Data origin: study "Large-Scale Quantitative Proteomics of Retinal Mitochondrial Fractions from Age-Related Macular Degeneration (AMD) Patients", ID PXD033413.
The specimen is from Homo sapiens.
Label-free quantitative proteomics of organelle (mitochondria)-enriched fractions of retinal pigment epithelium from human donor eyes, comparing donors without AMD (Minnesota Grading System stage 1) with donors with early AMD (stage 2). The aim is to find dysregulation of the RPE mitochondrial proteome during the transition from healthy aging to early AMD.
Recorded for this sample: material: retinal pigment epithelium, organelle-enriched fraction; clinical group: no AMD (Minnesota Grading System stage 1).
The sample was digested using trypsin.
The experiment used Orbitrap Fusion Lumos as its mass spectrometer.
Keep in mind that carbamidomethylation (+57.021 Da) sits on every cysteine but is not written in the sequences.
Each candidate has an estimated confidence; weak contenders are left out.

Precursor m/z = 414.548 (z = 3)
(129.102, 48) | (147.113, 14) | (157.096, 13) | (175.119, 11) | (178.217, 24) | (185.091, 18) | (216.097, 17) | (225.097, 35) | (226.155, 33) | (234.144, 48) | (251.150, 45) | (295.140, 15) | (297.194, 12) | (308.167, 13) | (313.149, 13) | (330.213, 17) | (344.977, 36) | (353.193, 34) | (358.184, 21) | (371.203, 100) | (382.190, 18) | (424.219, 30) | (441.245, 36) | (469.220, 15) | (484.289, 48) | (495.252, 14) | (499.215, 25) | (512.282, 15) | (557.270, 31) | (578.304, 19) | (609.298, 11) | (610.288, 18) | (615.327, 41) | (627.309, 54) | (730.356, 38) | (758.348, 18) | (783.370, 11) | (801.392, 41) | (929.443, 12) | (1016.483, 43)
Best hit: KPSQADMLHSK (0.99)
Modifications: none; Formula: C52H88N16O17S; Monoisotopic mass: 1240.6234 Da; Share of listed intensity explained: 86%; Bonds covered: 10 of 10; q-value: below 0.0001; Protein match: Ermin (ERMN, Q8TAM6); Position in protein: 164-174; Neutral mass: 1240.622 Da; Order taken from the database: none
Annotation:
(129.102, 48) (y1-H2O+) | (147.113, 14) (y1+) | (157.096, 13) (b3++) | (175.119, 11) (n/a) | (178.217, 24) (n/a) | (185.091, 18) (int PS) | (216.097, 17) (int SQ) | (225.097, 35) (int HS) | (226.155, 33) (b2+) | (234.144, 48) (y2+) | (251.150, 45) (int LH) | (295.140, 15) (int PSQ-H2O) | (297.194, 12) (n/a) | (308.167, 13) (y5++) | (313.149, 13) (int PSQ) | (330.213, 17) (n/a) | (344.977, 36) (n/a) | (353.193, 34) (y3-H2O+) | (358.184, 21) (n/a) | (371.203, 100) (y3+) | (382.190, 18) (int MLH) | (424.219, 30) (b4-NH3+) | (441.245, 36) (b4+) | (469.220, 15) (int MLHS) | (484.289, 48) (y4+) | (495.252, 14) (b5-NH3+) | (499.215, 25) (int PSQAD) | (512.282, 15) (b5+) | (557.270, 31) (y10++) | (578.304, 19) (n/a) | (609.298, 11) (b6-H2O+) | (610.288, 18) (b6-NH3+) | (615.327, 41) (y5+) | (627.309, 54) (b6+) | (730.356, 38) (y6+) | (758.348, 18) (b7+) | (783.370, 11) (n/a) | (801.392, 41) (y7+) | (929.443, 12) (y8+) | (1016.483, 43) (y9+)